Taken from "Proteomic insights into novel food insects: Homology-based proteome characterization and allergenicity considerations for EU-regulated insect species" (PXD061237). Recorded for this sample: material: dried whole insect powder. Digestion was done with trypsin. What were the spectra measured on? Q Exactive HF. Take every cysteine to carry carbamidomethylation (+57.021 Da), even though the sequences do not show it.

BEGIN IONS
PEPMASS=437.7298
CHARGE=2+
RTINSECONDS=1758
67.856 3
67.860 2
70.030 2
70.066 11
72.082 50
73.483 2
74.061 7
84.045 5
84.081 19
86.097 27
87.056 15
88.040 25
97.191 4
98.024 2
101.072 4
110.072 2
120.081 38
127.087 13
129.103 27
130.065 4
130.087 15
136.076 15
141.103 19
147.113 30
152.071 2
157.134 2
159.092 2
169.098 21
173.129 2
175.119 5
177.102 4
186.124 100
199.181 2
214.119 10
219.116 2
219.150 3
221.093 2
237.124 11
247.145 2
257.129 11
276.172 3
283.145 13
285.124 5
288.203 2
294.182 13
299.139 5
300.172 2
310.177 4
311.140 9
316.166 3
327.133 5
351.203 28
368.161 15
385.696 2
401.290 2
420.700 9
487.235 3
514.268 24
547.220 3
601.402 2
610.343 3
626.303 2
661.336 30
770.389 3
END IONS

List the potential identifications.
NVFYGFK
Probability: 0.99
Alternative assignments: nothing close

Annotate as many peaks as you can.
* 72.082 = Imm-V
* 84.081 = Imm-K-17
* 87.056 = a1
* 120.081 = Imm-F
* 129.103 = y1-18
* 130.087 = y1-17
* 136.076 = Imm-Y
* 147.113 = y1
* 186.124 = a2
* 214.119 = b2
* 219.150 = int VF-28
* 221.093 = int YG
* 247.145 = int VF
* 276.172 = y2-18
* 283.145 = int FY-28
* 294.182 = y2
* 311.140 = int FY
* 351.203 = y3
* 368.161 = int FYG
* 514.268 = y4
* 661.336 = y5